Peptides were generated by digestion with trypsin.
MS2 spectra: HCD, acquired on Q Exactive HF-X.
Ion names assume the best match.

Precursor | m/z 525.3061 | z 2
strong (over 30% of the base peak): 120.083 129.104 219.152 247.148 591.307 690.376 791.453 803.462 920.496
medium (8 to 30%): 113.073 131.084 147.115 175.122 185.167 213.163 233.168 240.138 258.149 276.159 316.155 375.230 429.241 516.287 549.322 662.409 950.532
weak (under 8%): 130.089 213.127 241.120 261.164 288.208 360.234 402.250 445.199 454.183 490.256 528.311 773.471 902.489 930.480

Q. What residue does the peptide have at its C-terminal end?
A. Lysine, symbol K.

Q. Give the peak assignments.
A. 147.115 y1, 276.159 y2, 375.230 y3, 490.256 y4, 591.307 y5, 690.376 y6, 803.462 y7, 950.532 y8, 247.148 b2, 360.234 b3, 129.104 y1-H2O, 130.089 y1-NH3, 258.149 y2-H2O, 219.152 a2, 185.167 int(IV-CO), 213.163 int(IV), 233.168 int(FI-CO), 261.164 int(FI), 316.155 int(VTD), 429.241 int(IVTD), 445.199 int(TDVE), 120.083 imm F

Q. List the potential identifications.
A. VFIVTDVEK
Match probability: 99%

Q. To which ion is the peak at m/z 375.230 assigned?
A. The ion at m/z 375.230 is y3, corresponding to the last 3 residues (VEK), charge 1+.